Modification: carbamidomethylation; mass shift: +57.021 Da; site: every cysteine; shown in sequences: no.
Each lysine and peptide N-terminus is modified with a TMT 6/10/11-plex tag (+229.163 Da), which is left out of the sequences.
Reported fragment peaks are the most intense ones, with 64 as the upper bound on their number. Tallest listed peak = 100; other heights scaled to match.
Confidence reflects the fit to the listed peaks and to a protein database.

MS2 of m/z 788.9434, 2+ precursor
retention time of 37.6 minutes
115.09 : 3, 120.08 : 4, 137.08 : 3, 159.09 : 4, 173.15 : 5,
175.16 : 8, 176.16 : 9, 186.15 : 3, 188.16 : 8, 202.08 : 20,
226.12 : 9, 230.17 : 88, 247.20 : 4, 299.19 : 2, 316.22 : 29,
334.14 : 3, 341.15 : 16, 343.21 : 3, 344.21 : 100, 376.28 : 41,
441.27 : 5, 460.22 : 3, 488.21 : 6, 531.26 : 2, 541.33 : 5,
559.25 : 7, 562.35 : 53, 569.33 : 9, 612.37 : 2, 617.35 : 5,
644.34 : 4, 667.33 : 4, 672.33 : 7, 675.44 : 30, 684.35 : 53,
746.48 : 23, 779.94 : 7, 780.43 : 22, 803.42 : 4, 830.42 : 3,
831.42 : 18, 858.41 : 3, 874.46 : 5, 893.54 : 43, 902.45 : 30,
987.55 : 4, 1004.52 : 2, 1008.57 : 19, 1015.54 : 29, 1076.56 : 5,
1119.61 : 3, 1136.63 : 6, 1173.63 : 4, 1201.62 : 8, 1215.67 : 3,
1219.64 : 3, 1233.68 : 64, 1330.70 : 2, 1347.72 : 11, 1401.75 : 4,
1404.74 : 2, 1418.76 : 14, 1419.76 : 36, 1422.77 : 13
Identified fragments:
- F immonium, 120.08
- W immonium, 159.09
- int. PQ, 226.12
- whole tag, 230.17
- a1, 316.22
- int. DFA, 334.14
- int. PQD, 341.15
- b1, 344.21
- y1, 376.28
- b2, 441.27
- int. PQDF, 488.21
- a3, 541.33
- int. PQDFA, 559.25
- y2, 562.35
- b3, 569.33
- y8^2, 617.35
- b4-17, 667.33
- int. PQDFAL, 672.33
- y3, 675.44
- b4, 684.35
- y4, 746.48
- precursor-18^2, 779.94
- precursor-17^2, 780.43
- a5, 803.42
- b5, 831.42
- a6, 874.46
- y5, 893.54
- b6, 902.45
- a7, 987.55
- y6, 1008.57
- b7, 1015.54
- y7-17, 1119.61
- y7, 1136.63
- a8, 1173.63
- b8, 1201.62
- y8-18, 1215.67
- y8, 1233.68
Sequence: NPQDFALWK
Conf.: fairly confident, 90%
Modifications: only the fixed ones; Formula: C69[13C]8H115N15[15N]2O18; Theoretical neutral mass: 1575.8815 Da; Mass error: -5.9 ppm; Explained intensity: 81%; Cleavages seen: 8 of 8; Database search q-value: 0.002; Precursor neutral mass: 1575.872 Da

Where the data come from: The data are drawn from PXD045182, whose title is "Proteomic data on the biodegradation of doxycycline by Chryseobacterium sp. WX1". The sample under study is from Chryseobacterium sp. P567. The sample: strain: WX1; material: cells; time: 24 h; medium: doxycycline degradation medium. Digested with trypsin. Data were collected with HCD fragmentation on Orbitrap Exploris 480.